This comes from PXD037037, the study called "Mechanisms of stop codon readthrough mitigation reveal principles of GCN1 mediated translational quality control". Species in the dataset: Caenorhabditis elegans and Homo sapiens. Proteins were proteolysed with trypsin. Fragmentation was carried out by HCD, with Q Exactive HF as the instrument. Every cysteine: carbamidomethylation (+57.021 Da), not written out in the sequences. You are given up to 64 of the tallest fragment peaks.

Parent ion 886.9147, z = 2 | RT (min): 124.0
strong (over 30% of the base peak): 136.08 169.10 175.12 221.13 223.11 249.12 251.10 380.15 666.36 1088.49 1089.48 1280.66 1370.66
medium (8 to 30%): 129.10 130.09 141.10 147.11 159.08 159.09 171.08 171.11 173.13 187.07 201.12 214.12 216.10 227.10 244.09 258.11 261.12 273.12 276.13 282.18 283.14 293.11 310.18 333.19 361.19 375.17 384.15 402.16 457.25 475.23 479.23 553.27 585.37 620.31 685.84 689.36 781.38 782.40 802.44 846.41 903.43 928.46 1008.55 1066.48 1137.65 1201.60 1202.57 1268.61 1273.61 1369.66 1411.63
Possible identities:
1. TFIGSSNYGPEYFYK (99%)
PTMs: none
Chemical formula: C85H113N17O25
Theoretical neutral mass: 1771.8094 Da
Cleavages seen: 9 of 14
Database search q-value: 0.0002
Taxon: Caenorhabditis elegans
Precursor neutral mass: 1771.815 Da
Residues whose order the peaks leave open: T1-F2, G4-N7, P10-E11
Peak labels: 147.11: y1, 310.18: y2, 457.25: y3, 620.31: y4, 846.41: y6, 903.43: y7, 1066.48: y8, 1411.63: y12, 249.12: b2, 129.10: y1-H2O, 130.09: y1-NH3, 221.13: a2, 136.08: imm. Y